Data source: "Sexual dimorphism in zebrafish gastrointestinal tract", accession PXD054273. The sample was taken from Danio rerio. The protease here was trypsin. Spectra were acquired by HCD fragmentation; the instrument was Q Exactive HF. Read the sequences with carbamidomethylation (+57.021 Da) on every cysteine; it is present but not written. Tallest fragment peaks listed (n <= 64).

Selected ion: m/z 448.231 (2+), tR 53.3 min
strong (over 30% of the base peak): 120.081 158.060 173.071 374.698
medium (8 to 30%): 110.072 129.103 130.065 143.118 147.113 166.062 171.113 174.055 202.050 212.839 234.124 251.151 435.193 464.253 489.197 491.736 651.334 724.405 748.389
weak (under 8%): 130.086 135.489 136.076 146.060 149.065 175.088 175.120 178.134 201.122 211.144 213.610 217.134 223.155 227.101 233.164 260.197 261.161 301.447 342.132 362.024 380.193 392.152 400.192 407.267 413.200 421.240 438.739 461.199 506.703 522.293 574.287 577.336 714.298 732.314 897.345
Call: FPEDFLK (99%)
Explained intensity: 39%
Bond coverage: 6 of 6
Source protein: D-dopachrome decarboxylase (ddt, Q6IQL4)
Marked peaks: 120.081 is immonium F | 129.103 is y1-H2O | 130.086 is y1-NH3 | 147.113 is y1 | 217.134 is a2 | 260.197 is y2 | 342.132 is internal PED | 374.698 is y6++ | 407.267 is y3 | 489.197 is b4 | 522.293 is y4 | 651.334 is y5 | 748.389 is y6